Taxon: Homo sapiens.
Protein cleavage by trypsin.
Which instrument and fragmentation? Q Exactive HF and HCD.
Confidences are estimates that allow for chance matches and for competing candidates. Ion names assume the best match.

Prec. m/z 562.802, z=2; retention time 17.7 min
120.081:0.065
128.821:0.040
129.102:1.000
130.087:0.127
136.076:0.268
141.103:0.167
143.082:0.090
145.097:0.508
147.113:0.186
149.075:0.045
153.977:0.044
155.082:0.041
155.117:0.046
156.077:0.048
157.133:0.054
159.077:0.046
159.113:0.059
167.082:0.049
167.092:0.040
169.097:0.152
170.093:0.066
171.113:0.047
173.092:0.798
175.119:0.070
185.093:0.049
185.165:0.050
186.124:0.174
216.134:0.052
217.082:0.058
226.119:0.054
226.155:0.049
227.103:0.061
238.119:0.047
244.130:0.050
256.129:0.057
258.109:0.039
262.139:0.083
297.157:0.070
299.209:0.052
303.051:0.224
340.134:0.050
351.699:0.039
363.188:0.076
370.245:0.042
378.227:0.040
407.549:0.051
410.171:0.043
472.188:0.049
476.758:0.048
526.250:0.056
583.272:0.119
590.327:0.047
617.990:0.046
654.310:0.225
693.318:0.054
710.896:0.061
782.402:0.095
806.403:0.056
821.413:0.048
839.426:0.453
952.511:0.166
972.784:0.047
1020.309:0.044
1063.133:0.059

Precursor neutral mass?
The calculation (m/z − 1.00728) × 2 returns 1123.589 Da.

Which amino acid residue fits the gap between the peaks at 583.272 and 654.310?
The gap amounts to 71.038; the matching residue is alanine (A) at residue mass 71.037.

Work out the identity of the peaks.
| m/z | ion |
|---|---|
| 147.113 | y1 |
| 262.139 | y2 |
| 363.188 | y3 |
| 526.250 | y4 |
| 583.272 | y5 |
| 654.310 | y6 |
| 782.402 | y7 |
| 839.426 | y8 |
| 952.511 | y9 |
| 476.758 | y9(2+) |
| 173.092 | b2 |
| 129.102 | y1-H2O |
| 130.087 | y1-NH3 |
| 244.130 | y2-H2O |
| 821.413 | y8-H2O |
| 155.082 | b2-H2O |
| 145.097 | a2 |
| 171.113 | internal-IG |
| 186.124 | internal-GK |
| 217.082 | internal-TD |
| 299.209 | internal-IGK |
| 370.245 | internal-AIGK |
| 136.076 | imm. Y |

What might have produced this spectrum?
1) TAIGKAGYTDK	99%

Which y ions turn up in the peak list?
y1, y2, y3, y4, y5, y6, y7, y8 and y9.

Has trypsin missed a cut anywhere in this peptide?
No cut occurred after K5, so the count is 1.

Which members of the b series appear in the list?
b2.